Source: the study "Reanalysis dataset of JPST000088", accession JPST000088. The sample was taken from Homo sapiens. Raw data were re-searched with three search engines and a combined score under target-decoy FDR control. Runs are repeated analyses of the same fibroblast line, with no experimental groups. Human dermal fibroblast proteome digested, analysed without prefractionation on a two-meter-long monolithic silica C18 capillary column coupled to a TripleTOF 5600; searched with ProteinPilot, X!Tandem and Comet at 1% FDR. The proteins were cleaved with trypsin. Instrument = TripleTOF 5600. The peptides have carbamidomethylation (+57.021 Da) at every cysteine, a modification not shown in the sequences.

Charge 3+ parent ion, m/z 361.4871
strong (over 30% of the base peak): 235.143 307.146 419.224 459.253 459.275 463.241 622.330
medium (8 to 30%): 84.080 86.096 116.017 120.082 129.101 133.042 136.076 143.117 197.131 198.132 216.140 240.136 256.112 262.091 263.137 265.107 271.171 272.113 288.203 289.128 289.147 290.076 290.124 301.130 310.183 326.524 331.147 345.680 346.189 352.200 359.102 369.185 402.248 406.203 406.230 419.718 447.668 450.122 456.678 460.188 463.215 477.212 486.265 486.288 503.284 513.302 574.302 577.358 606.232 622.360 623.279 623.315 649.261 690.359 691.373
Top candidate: GICECGVCK
Est. probability: 0.95
Mods: only the fixed ones
Chemical formula: C41H71N13O15S3
Bonds covered: 5 of 8
Species: Homo sapiens
Precursor neutral mass: 1081.439 Da
Order not fixed by the main ion series: G1-I2, G6-V7, C8-K9
Ion assignments:
immonium L/I	86.10
a2	143.12
y2-17	290.12
y2	307.15
b3	331.15
y7-18^2+	447.67
y7^2+	456.68
b4	460.19
y4	463.24
y5-17	606.23
y5	623.28